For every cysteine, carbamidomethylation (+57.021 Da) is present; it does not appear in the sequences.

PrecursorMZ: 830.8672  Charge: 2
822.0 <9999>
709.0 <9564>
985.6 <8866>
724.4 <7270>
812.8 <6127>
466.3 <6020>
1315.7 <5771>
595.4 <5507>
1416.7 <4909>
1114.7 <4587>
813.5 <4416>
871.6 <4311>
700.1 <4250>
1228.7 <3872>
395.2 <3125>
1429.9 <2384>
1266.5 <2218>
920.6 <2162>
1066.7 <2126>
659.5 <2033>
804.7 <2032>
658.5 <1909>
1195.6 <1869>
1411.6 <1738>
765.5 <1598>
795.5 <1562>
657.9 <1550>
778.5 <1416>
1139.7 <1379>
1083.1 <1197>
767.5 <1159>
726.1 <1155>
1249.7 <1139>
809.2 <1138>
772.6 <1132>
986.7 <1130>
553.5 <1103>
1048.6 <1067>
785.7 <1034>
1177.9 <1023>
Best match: MLTSNENFEEAYGR
Posterior probability: 0.99
Modifications: none; Monoisotopic mass: 1659.7199 Da; Precursor error: -0.0 ppm; Intensity explained: 75%; Backbone bonds with an ion: 12 of 13; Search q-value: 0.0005; From protein: Putative RNA methyltransferase YpsC (ypsC, P50840); Residues: 338-351; Taxon: Bacillus subtilis; Observed mass: 1659.720 Da
Fragment matches:
822.0 <9999> (prec-H2O(2+))
709.0 <9564> (y12(2+))
985.6 <8866> (y8)
724.4 <7270> (y6)
812.8 <6127> (none)
466.3 <6020> (y4)
1315.7 <5771> (y11)
595.4 <5507> (y5)
1416.7 <4909> (y12)
1114.7 <4587> (y9)
813.5 <4416> (none)
871.6 <4311> (y7)
700.1 <4250> (none)
1228.7 <3872> (y10)
395.2 <3125> (y3)
1429.9 <2384> (b12)
1266.5 <2218> (b11)
920.6 <2162> (b8-NH3)
1066.7 <2126> (b9)
659.5 <2033> (b6-NH3)
804.7 <2032> (none)
658.5 <1909> (b6-H2O or y11(2+))
1195.6 <1869> (b10)
1411.6 <1738> (none)
765.5 <1598> (y13(2+))
795.5 <1562> (none)
657.9 <1550> (none)
778.5 <1416> (none)
1139.7 <1379> (none)
1083.1 <1197> (none)
767.5 <1159> (none)
726.1 <1155> (none)
1249.7 <1139> (b11-NH3)
809.2 <1138> (none)
772.6 <1132> (b7-H2O)
986.7 <1130> (y8 M+1)
553.5 <1103> (none)
1048.6 <1067> (b9-H2O)
785.7 <1034> (none)
1177.9 <1023> (none)

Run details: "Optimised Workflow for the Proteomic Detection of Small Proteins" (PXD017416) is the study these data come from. organism=Bacillus subtilis subsp. subtilis str. 168. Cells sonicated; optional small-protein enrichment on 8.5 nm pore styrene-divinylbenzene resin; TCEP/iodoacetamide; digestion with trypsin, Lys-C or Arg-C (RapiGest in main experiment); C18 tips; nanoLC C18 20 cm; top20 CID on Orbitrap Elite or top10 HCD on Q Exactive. Sample conditions: strain: 168 trp+; material: cells; extract: trypsin digest; method: LTQ Orbitrap Elite, CID. Proteolysis was carried out with trypsin. Fragmented by CID. Fragments were measured at unit resolution, so match them within 0.5 m/z.